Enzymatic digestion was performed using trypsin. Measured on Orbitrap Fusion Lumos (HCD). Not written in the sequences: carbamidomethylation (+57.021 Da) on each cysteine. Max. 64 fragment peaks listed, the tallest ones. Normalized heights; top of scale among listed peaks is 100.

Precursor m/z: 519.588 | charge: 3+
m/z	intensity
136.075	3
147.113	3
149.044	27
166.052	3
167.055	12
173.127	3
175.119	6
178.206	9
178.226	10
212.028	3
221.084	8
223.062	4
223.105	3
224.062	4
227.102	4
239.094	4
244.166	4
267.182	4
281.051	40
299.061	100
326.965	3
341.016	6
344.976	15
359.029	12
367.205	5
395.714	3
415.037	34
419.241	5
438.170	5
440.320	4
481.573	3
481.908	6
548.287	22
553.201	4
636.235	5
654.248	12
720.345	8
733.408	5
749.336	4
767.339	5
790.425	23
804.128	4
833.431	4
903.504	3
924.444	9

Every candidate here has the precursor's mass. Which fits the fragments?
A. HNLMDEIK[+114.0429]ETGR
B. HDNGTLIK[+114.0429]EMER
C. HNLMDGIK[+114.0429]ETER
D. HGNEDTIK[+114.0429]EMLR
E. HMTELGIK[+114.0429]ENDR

Option D.

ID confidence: 99%
Labelled peaks: 175.119 -> y1 | 419.241 -> y3 | 548.287 -> y4 | 790.425 -> y5 | 395.714 -> y5^2 | 903.504 -> y6 | 438.170 -> b4 | 553.201 -> b5 | 654.248 -> b6 | 767.339 -> b7 | 636.235 -> b6-H2O | 749.336 -> b7-H2O